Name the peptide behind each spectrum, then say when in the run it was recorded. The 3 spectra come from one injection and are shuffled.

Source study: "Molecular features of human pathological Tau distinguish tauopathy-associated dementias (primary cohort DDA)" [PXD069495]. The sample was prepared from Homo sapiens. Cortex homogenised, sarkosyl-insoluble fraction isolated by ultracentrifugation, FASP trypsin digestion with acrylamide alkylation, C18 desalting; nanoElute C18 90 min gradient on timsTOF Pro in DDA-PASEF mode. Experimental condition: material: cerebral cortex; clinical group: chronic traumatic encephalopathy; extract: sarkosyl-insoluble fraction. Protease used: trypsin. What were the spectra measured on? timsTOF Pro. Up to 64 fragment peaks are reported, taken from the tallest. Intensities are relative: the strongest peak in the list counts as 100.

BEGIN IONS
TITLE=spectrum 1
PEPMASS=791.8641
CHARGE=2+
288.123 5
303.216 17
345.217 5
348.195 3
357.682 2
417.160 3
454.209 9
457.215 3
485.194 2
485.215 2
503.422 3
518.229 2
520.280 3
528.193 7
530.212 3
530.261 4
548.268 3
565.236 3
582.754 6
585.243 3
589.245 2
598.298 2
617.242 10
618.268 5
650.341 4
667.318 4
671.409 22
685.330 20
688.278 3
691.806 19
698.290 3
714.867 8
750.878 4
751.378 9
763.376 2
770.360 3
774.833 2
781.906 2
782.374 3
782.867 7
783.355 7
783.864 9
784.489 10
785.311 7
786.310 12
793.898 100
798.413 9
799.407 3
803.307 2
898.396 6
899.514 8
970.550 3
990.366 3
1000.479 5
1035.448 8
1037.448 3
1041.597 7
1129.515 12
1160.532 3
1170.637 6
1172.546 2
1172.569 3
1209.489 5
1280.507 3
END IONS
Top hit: TVFAEHISDEC[Trioxidation]KR
Estimated confidence: probable
Fragment annotation: b(6) = 685.330, y(11)(2+) = 691.806, y(2) = 303.216, b(10) = 1129.515, y(3) = 454.209, b(7) = 798.413, prec-NH3(2+) 13C = 783.864, y(8) = 1035.448, y(6) = 785.311, prec-NH3(2+) = 783.355, prec-H2O(2+) = 782.867, y(9)(2+) = 582.754, y(7) = 898.396, y(10)(2+) = 618.268, b(9) = 1000.479, b(5)-H2O = 530.261, b(6)-H2O = 667.318, b(3) = 348.195, a(5) = 520.280, y(5) = 698.290, b(5) = 548.268, b(11) = 1280.507, y(4)-H2O = 565.236, y(8)(2+) = 518.229, int. FAEH = 485.215
Eluted at 26.1 min

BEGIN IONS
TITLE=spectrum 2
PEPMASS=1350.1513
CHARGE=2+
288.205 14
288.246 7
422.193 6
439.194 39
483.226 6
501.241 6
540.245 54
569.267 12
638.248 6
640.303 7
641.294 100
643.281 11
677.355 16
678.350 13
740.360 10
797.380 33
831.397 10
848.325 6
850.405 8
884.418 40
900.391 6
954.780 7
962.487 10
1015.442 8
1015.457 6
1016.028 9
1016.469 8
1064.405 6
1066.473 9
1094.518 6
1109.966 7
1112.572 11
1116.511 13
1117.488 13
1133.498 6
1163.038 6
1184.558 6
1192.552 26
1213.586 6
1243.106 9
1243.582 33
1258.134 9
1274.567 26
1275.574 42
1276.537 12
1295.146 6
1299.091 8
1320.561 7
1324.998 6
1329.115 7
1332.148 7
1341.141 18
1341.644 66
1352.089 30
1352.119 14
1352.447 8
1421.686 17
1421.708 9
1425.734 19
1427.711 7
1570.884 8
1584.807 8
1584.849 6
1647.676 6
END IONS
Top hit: LTTPTYGDLNHLVSATMSGVTTC[Trioxidation]LR
Estimated confidence: probable
Fragment annotation: y(5) = 641.294, prec-NH3(2+) = 1341.644, y(4) = 540.245, y(8) = 884.418, y(3) = 439.194, y(7) = 797.380, y(12) = 1274.567, y(22)(2+) = 1192.552, b(13) = 1425.734, prec-H2O(2+) = 1341.141, b(6) = 677.355, y(2) = 288.205, y(10) = 1116.511, b(8)-H2O = 831.397, y(6) = 740.360, b(9) = 962.487, y(23)(2+) = 1243.106, y(9) = 1015.457, b(11) = 1213.586
Eluted at 95.2 min

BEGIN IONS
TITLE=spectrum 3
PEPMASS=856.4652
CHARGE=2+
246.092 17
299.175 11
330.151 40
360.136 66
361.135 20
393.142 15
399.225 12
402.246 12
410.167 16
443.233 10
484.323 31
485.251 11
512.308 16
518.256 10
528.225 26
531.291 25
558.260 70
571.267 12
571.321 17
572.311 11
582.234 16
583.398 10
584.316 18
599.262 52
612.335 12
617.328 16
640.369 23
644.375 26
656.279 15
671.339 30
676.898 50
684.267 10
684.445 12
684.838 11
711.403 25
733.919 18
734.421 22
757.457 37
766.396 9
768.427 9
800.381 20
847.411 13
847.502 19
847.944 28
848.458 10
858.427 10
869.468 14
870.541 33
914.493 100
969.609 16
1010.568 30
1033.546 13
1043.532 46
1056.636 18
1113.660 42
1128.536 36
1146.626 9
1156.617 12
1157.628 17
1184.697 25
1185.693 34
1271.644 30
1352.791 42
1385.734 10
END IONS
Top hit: C[Propionamide]ANPAAGSVILLENLR
Estimated confidence: secure
Fragment annotation: b(3) = 360.136, b(6) = 599.262, y(13)(2+) = 676.898, y(13) = 1352.791, y(10) = 1113.660, y(6) = 757.457, y(11) 13C = 1185.693, y(7) = 870.541, prec-NH3(2+) = 847.944, y(5) = 644.375, b(5) = 528.225, y(11) = 1184.697, y(4) = 531.291, y(14)(2+) 13C = 734.421, y(9) = 1056.636, y(14)(2+) = 733.919, b(2) = 246.092, b(6)-NH3 = 582.234, y(8) = 969.609, b(7) = 656.279, a(6) = 571.267, y(3) = 402.246
Eluted at 78.7 min